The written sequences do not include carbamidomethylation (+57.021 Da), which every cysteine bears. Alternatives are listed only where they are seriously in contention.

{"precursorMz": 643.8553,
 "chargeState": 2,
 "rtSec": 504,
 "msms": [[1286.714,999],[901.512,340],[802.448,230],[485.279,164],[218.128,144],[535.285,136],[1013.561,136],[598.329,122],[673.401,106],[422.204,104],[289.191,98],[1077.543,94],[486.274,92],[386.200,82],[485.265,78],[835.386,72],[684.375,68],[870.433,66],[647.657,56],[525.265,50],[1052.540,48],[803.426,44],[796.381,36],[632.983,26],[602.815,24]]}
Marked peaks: 289.191 y3 +AAK; 673.401 y7; 802.448 y8 +E; 901.512 y9 +V; 386.200 b4; 485.265 b5 +V; 870.433 b9; 535.285 b11++ +KA; 1052.540 b11-NH3; 1286.714 p
Proposed peptides:
1. GAEKVENAAKAAK [99%]
Intensity explained: 64%
Backbone bonds with an ion: 6 of 12
Stretches of unproven order: G1-K4, N7-A9, A12-K13

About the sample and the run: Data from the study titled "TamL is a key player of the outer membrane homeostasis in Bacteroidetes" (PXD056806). Biological source: Flavobacterium johnsoniae. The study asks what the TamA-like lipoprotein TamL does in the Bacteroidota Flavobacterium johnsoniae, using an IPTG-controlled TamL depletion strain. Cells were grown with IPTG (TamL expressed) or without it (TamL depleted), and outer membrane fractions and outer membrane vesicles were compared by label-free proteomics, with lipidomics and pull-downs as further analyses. Sample conditions: medium: CYE medium. The peptides come from proteins digested with trypsin. Mass spectrometer: timsTOF Pro.